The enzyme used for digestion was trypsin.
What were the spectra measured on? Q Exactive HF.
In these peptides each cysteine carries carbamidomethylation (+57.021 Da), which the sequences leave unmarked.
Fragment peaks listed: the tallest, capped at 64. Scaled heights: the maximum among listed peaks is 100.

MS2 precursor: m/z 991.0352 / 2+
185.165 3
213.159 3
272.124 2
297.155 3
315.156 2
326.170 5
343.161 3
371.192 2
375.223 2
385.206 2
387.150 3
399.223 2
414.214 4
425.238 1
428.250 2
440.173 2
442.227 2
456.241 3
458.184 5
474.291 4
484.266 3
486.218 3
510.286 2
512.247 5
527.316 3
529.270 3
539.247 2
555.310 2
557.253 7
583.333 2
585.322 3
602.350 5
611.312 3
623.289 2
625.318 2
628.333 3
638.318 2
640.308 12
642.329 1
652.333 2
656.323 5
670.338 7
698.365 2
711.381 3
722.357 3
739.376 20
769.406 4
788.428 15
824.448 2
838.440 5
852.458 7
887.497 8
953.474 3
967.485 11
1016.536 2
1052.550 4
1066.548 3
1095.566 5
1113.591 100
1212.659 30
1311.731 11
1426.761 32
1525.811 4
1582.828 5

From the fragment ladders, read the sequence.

With a charge of 2+, the precursor at m/z 991.0352 amounts to 1980.056 Da as a neutral molecule.

Start at 19.018 (water plus a proton) and follow the y series from the C-terminus:
y? 375.223: +356.205 = a gap (residues unknown)
y? 474.291: +99.068 = V
y? 602.350: +128.059 = Q
y? 788.428: +186.078 = W
y? 887.497: +99.069 = V
y? 1016.536: +129.039 = E
y? 1113.591: +97.055 = P
y? 1212.659: +99.068 = V
y? 1311.731: +99.072 = V
y? 1426.761: +115.030 = D
y? 1525.811: +99.050 = V
Remainder from the last y ion to MH+: 455.25 = a gap (residues unknown)

Stepping through the b ions from the N-terminus, beginning from a proton (1.007):
b2 213.159: +212.152 = a gap consistent with L/I + V
b? 399.223: +186.064 = a gap consistent with W, or A + D, or E + G
b? 456.241: +57.018 = G
b? 555.310: +99.069 = V
b? 670.338: +115.028 = D
b? 769.406: +99.068 = V

Result: [212.152][186.064]GVDVVPEVWQV[356.205], incomplete where a mass is shown.

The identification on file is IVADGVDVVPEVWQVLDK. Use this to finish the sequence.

The gap of 212.152 is IV, calculated 212.152.
The gap of 186.064 is AD, calculated 186.064.
The gap of 356.205 is LDK, calculated 356.206.
The peptide's calculated mass is 1980.057 Da.

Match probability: 0.99
Fragment assignments: 1113.591 = y9, 1426.761 = y12, 1212.659 = y10, 739.376 = internal-PEVWQV, 788.428 = y6, 640.308 = internal-PEVWQ, 1311.731 = y11, 887.497 = y7, 670.338 = b7, 512.247 = internal-PEVW, 326.170 = internal-VPE, 602.350 = y5, 769.406 = b8, 414.214 = internal-VWQ, 474.291 = y4, 1525.811 = y13, 213.159 = b2, 585.322 = y5-NH3, 343.161 = internal-VADG, 456.241 = b5, 185.165 = a2, 387.150 = internal-DGVD, 527.316 = a6, 371.192 = internal-GVDV, 652.333 = b7-H2O, 375.223 = y3, 272.124 = internal-DGV, 1016.536 = y8, 555.310 = b6, 428.250 = a5, 399.223 = b4, 425.238 = internal-VVPE